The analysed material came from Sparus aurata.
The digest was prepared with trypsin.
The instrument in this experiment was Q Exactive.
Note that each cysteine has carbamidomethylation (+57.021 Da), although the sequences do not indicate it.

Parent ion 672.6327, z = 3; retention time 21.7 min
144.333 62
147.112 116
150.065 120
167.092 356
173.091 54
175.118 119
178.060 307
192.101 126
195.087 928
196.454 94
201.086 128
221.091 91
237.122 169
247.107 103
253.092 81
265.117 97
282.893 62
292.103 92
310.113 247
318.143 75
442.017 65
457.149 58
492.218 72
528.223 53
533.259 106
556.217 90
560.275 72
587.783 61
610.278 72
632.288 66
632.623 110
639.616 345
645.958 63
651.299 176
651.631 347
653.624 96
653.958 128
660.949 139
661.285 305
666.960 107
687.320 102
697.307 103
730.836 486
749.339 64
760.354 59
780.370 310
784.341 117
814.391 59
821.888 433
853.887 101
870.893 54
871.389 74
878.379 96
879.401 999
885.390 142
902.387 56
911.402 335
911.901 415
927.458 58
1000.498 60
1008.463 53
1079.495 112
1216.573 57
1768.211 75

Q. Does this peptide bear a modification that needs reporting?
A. Yes - oxidation on M4.

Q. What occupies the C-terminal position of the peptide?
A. Arginine (R)

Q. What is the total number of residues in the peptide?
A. It contains 17 residues.

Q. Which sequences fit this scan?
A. GHDM[Oxidation]VSAEQERAEEQQR
Posterior probability: 0.99

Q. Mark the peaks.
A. 167.092 a2 | 175.118 y1 | 195.087 b2 | 292.103 b3-H2O | 310.113 b3 | 457.149 b4 | 492.218 b5-CH4SO | 528.223 a5 | 556.217 b5 | 560.275 y4 | 651.299 precursor-CH4SO^3+ | 651.631 precursor-CH4SO^3+ isotope | 653.624 y16^3+ | 653.958 y16^3+ isotope | 666.960 precursor-NH3^3+ | 687.320 y11^2+ | 730.836 y12^2+ | 760.354 y6 | 780.370 y13^2+ | 821.888 y14-CH4SO^2+ | 853.887 y14^2+ | 879.401 y15-CH4SO^2+ | 902.387 y15-H2O^2+ | 911.402 y15^2+ | 911.901 y15^2+ isotope